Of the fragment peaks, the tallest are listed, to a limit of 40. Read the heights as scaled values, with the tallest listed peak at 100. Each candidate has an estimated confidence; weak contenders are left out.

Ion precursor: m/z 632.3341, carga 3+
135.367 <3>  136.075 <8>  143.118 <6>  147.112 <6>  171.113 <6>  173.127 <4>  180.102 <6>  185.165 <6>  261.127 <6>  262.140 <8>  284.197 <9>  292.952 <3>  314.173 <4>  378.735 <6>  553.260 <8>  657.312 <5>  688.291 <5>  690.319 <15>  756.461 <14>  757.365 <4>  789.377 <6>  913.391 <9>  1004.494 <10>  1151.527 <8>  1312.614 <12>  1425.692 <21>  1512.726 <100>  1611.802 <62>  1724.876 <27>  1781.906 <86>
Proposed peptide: IGLVSISDRASSGVYQDK (confidence 99%)
PTMs: none; Formula: C81H135N23O29; Precursor mass error: +0.5 ppm; Intensity explained: 76%
Assignments: {"136.08": "Y immonium", "143.12": "a2", "147.11": "y1", "171.11": "b2", "262.14": "y2", "284.20": "b3", "553.26": "y4", "1312.61": "y12", "1425.69": "y13", "1512.73": "y14", "1611.80": "y15", "1724.88": "y16", "1781.91": "y17"}

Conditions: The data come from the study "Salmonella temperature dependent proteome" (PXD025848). The sample is from Salmonella enterica subsp. enterica serovar Typhimurium str. 14028S. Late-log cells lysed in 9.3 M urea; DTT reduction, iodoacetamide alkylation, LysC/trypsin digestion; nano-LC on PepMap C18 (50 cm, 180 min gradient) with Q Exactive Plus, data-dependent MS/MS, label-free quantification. Sample conditions: strain: 14028s (NCTC 12023); genotype: wild type; material: whole cell lysate; treatment: growth temperature 20 °C; medium: LB medium. Digestion was done with trypsin.